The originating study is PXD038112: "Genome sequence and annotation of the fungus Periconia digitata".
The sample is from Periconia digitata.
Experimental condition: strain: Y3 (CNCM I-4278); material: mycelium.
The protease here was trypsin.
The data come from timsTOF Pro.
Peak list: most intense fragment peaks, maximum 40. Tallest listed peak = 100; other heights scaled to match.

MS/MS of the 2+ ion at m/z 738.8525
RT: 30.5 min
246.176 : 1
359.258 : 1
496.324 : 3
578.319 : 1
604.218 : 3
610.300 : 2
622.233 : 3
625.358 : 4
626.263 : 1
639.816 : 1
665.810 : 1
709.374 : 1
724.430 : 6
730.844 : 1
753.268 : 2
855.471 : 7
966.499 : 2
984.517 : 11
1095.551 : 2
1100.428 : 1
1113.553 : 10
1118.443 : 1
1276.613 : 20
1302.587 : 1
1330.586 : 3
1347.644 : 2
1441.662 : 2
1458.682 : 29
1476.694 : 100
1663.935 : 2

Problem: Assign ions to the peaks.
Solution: 246.18 -> y2 +VK; 359.26 -> y3 +L; 496.32 -> y4 +H; 625.36 -> y5 +E; 724.43 -> y6 +V; 855.47 -> y7 +M; 984.52 -> y8 +E; 1113.55 -> y9 +E; 1276.61 -> y10 +Y; 1347.64 -> y11 +A; 622.23 -> b5; 753.27 -> b6 +M; 1118.44 -> b9 +VEH; 1330.59 -> b11 +LV; 665.81 -> b11++; 966.50 -> y8-H2O; 1095.55 -> y9-H2O; 604.22 -> b5-H2O; 1100.43 -> b9-H2O; 1302.59 -> a11; 1476.69 -> precursor

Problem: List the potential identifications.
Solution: EAYEEMVEHLVK (confidence 0.99)

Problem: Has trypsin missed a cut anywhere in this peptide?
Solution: Missed cleavages: none.

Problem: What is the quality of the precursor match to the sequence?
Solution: The calculated m/z equals 738.8556; accordingly, the error equals -4.2 ppm.